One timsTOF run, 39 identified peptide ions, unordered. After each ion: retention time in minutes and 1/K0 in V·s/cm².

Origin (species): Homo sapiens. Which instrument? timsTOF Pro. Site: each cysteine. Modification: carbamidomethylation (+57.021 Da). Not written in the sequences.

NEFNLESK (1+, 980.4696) RT 31.8 min; 1/K0 = 1.118
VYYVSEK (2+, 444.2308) RT 24.3 min; 1/K0 = 0.822
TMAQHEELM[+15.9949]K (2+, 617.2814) RT 15.6 min; 1/K0 = 0.924
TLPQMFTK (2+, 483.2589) RT 46.3 min; 1/K0 = 0.835
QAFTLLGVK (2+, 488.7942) RT 59.4 min; 1/K0 = 0.845
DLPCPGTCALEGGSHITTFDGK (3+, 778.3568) RT 61.1 min; 1/K0 = 0.983
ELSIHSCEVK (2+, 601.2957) RT 27.4 min; 1/K0 = 0.948
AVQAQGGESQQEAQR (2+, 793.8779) RT 15.0 min; 1/K0 = 1.004
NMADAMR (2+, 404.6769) RT 20.9 min; 1/K0 = 0.770
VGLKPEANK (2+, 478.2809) RT 14.0 min; 1/K0 = 0.877
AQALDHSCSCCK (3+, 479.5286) RT 9.3 min; 1/K0 = 0.762
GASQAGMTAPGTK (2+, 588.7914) RT 20.1 min; 1/K0 = 0.879
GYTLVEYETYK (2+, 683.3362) RT 52.1 min; 1/K0 = 0.974
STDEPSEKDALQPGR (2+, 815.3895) RT 26.2 min; 1/K0 = 1.049
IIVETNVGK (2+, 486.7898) RT 33.5 min; 1/K0 = 0.829
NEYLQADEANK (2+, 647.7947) RT 27.3 min; 1/K0 = 0.936
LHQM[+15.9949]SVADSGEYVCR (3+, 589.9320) RT 29.8 min; 1/K0 = 0.841
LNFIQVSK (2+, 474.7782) RT 47.9 min; 1/K0 = 0.831
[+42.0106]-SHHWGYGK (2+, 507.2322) RT 17.5 min; 1/K0 = 0.851
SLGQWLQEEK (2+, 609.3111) RT 53.3 min; 1/K0 = 0.934
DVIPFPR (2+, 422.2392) RT 56.7 min; 1/K0 = 0.780
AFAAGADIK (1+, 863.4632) RT 30.8 min; 1/K0 = 1.191
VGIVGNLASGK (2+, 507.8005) RT 41.4 min; 1/K0 = 0.859
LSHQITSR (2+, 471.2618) RT 6.9 min; 1/K0 = 0.818
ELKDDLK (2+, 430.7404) RT 18.0 min; 1/K0 = 0.819
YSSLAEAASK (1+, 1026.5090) RT 24.9 min; 1/K0 = 1.219
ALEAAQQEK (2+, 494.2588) RT 12.6 min; 1/K0 = 0.827
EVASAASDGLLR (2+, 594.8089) RT 41.8 min; 1/K0 = 0.906
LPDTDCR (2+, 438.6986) RT 18.5 min; 1/K0 = 0.796
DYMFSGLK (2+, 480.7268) RT 55.8 min; 1/K0 = 0.836
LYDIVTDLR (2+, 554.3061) RT 63.4 min; 1/K0 = 0.901
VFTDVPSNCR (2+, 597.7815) RT 33.0 min; 1/K0 = 0.916
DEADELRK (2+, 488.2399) RT 15.6 min; 1/K0 = 0.823
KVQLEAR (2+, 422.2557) RT 7.5 min; 1/K0 = 0.791
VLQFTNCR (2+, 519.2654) RT 33.9 min; 1/K0 = 0.855
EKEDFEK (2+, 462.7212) RT 1.4 min; 1/K0 = 0.789
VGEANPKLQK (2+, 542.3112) RT 15.3 min; 1/K0 = 0.888
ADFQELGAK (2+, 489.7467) RT 34.2 min; 1/K0 = 0.833
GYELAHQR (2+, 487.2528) RT 14.7 min; 1/K0 = 0.849